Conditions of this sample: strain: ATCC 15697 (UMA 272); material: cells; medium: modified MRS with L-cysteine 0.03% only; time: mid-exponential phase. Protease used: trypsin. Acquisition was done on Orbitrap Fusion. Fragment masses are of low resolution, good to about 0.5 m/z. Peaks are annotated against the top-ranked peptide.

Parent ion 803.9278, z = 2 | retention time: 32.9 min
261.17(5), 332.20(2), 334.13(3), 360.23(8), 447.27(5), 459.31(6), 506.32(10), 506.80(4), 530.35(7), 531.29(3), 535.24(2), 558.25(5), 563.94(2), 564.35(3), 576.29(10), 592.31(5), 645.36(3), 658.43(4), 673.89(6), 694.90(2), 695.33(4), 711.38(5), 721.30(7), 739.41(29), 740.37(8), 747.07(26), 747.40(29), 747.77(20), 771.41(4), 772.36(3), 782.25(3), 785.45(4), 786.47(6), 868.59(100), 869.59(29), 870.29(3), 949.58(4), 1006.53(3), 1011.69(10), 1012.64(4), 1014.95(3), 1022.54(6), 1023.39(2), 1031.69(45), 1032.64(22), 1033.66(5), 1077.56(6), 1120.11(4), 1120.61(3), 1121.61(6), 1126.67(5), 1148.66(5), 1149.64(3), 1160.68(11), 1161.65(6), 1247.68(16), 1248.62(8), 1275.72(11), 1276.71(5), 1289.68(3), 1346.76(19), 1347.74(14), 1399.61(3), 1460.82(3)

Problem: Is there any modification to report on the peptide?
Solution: No modifications to list.

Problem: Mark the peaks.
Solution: 360.23 y3 +VNK | 459.31 y4 +V | 530.35 y5 +A | 658.43 y6 +Q | 868.59 y8 +PI | 1031.69 y9 +Y | 1160.68 y10 +E | 1275.72 y11 +D | 673.89 y12^2 +A | 747.40 y13^2 +F | 332.20 b3 +LFA | 447.27 b4 +D | 576.29 b5 +E | 739.41 b6 +Y | 949.58 b8 +PI | 1077.56 b9 +Q | 1148.66 b10 +A | 1247.68 b11 +V | 1460.82 b13 +VN | 558.25 b5-H2O | 721.30 b6-H2O | 711.38 a6 | 1120.61 a10 | 1346.76 y12 or b12 | 531.29 y5+i | 740.37 b6+i | 869.59 y8+i | 1032.64 y9+i | 1149.64 b10+i | 1161.65 y10+i | 1248.62 b11+i | 1276.71 y11+i

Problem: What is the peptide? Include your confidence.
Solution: LFADEYPIQAVVNK
Certainty: confident, 99%
Next best: none found